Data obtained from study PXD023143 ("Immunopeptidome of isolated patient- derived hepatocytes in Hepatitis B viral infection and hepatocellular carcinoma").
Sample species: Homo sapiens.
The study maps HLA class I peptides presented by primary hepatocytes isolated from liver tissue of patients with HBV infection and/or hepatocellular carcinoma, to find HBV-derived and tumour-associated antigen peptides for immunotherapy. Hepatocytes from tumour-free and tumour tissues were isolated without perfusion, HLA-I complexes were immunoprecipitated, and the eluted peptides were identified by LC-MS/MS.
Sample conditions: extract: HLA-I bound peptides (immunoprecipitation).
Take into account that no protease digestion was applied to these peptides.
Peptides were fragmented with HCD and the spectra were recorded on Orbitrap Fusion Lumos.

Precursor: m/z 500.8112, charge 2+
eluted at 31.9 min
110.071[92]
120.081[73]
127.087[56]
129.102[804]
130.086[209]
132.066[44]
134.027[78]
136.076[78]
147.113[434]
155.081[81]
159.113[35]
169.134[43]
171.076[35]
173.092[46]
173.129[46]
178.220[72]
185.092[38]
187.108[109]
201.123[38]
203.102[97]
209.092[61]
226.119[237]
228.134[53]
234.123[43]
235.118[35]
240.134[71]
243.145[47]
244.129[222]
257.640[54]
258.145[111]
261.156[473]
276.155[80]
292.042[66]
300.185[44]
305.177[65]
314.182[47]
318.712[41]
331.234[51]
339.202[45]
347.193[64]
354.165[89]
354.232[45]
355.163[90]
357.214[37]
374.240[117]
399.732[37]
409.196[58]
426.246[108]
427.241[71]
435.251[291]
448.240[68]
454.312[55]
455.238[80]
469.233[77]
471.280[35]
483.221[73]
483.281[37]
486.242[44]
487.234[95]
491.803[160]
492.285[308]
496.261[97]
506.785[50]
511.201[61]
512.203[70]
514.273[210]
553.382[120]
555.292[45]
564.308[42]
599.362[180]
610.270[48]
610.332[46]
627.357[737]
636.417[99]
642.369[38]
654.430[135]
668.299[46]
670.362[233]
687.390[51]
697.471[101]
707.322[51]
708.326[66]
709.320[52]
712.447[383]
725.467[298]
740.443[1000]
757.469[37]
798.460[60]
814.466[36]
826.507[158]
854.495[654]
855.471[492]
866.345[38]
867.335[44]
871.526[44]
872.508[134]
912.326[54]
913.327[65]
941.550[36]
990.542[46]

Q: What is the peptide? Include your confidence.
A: RVVVVTAEK (prob. 99%)

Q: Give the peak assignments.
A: [(129.102, "y1-H2O"), (130.086, "y1-NH3"), (147.113, "y1"), (258.145, "y2-H2O"), (276.155, "y2"), (318.712, "b6-H2O^2"), (347.193, "y3"), (354.232, "b7-H2O^2"), (448.240, "y4"), (454.312, "b4"), (491.803, "precursor-H2O^2"), (553.382, "b5"), (636.417, "b6-H2O"), (654.430, "b6"), (697.471, "a7"), (725.467, "b7"), (826.507, "y8-H2O")]
Apparently also in the isolation window: RAAQSLLNK/2 at m/z 500.80, with y2 261.156, y3 374.240, b4 427.241, b5 514.273, b6 627.357, b7 740.443